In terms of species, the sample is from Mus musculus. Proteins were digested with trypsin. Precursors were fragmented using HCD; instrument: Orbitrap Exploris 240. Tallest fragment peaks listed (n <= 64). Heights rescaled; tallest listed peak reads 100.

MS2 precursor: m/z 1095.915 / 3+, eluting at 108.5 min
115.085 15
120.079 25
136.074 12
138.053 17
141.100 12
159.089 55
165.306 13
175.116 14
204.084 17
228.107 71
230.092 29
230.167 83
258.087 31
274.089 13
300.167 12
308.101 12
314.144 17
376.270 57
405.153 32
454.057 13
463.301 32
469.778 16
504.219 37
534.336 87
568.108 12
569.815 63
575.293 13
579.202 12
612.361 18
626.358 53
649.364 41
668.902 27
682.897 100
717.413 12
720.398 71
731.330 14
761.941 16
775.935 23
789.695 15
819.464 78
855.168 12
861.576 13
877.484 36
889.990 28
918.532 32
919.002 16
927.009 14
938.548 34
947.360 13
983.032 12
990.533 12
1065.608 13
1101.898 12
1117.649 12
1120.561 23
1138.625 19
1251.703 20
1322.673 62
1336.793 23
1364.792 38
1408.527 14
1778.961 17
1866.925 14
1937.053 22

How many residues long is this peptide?
Residues: 25.

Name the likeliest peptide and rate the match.
(tmt)-LLRPNDAELLWLDGQPC(cam)FVVADASK(tmt)
Probability correct: 0.99

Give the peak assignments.
376.270 [y1 +K(tmt)], 463.301 [y2 +S], 534.336 [y3 +A], 649.364 [y4 +D], 720.398 [y5 +A], 819.464 [y6 +V], 918.532 [y7 +V], 1322.673 [y10 +PC(cam)F], 938.548 [b6], 469.778 [b6++], 1138.625 [b8 +AE], 569.815 [b8++], 1251.703 [b9 +L], 626.358 [b9++], 1364.792 [b10 +L], 682.897 [b10++], 775.935 [b11++ +W], 1778.961 [b13 +LD], 889.990 [b13++], 1336.793 [a10], 230.092 [int. PC(cam)-CO], 258.087 [int. PC(cam)], 300.167 [int. LW], 308.101 [int. C(cam)F], 405.153 [int. PC(cam)F], 504.219 [int. PC(cam)FV], 120.079 [F immonium], 159.089 [W immonium], 230.167 [tag ion]

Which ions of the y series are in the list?
y1, y2, y3, y4, y5, y6, y7 and y10.

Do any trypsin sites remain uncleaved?
Missed cleavages: none.

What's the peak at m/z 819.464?
That's y6 at m/z 819.464, in other words the last 6 residues (VADASK), charge 1+.

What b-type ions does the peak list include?
b6, b8, b9, b10, b11 and b13.